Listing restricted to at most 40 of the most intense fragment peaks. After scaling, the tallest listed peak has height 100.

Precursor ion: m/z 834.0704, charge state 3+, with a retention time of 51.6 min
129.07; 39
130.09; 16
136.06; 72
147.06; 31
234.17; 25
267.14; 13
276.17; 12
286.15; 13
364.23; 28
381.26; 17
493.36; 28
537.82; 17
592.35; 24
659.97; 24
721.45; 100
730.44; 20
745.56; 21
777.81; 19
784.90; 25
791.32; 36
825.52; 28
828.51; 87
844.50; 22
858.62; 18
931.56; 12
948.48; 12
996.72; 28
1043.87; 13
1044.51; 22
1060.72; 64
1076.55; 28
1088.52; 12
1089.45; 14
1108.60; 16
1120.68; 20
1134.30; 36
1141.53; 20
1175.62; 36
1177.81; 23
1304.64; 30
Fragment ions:
147.06,y(1)
234.17,y(2)
381.26,y(3)
537.82,y(8)^2
659.97,y(10)^2
1043.87,y(17)^2
791.32,y(19)^3
286.15,b(2)
996.72,b(16)^2
1060.72,b(17)^2
1134.30,b(18)^2
129.07,y(1)-H2O
364.23,y(3)-NH3
493.36,b(4)-H2O
828.51,parent-H2O^3
Putative IDs:
1) ERKPLENLSDEDRFMMQFSK (prob. 90%)
PTMs: none | Chemical formula: C107H170N30O35S2 | Monoisotopic mass: 2499.1886 Da | Mass error: +0.3 ppm | Intensity explained: 43% | Source protein: Formin-like protein 2 (FMNL2, Q96PY5) | Location: 755-774 | Protein's organism: Homo sapiens | Neutral mass: 2499.189 Da

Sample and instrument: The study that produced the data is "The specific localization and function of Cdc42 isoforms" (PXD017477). Sample origin: Homo sapiens. Experimental condition: strain: HEK; material: cell lysate; extract: GFP-Trap immunoprecipitation, on-bead trypsin/LysC digest; time: 2 days after transfection. Peptides were generated by digestion with trypsin. Note that the data were acquired on Orbitrap Fusion with HCD fragmentation. Expect fragment mass errors of up to 0.5 m/z.